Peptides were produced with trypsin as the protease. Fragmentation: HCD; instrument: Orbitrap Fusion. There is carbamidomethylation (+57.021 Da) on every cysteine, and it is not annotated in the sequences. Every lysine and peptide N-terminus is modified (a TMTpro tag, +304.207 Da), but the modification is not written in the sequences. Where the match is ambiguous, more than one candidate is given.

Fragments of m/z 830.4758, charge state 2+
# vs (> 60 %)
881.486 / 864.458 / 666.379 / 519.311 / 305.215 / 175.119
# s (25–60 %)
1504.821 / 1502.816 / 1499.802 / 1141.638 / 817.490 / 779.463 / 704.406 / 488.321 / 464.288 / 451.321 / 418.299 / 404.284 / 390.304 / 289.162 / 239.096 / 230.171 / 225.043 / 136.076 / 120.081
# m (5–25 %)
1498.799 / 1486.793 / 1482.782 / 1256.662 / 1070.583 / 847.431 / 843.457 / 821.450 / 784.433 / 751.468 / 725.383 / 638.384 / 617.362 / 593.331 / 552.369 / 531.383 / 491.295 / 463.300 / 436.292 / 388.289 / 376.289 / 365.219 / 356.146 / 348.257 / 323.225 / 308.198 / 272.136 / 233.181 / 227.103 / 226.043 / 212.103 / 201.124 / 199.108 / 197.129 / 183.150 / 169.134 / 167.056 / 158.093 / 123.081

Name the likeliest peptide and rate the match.
1. VDFLPPIGVENR, 0.99

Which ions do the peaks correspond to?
{"120.081": "immonium F", "158.093": "y1-NH3", "175.119": "y1", "272.136": "y2-NH3", "289.162": "y2", "305.215": "intact tag", "308.198": "LPP internal", "365.219": "PPIG internal", "376.289": "a1", "404.284": "b1", "464.288": "PPIGV internal", "519.311": "b2", "593.331": "PPIGVE internal", "638.384": "a3", "666.379": "b3", "751.468": "a4", "779.463": "b4", "784.433": "y7", "864.458": "y8-NH3", "881.486": "y8", "1141.638": "y10", "1256.662": "y11"}

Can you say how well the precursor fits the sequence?
Taking 830.4731 as the calculated m/z, the error equals +3.3 ppm.

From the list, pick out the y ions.
y1, y2, y7, y8, y10 and y11.

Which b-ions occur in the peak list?
b1, b2, b3 and b4.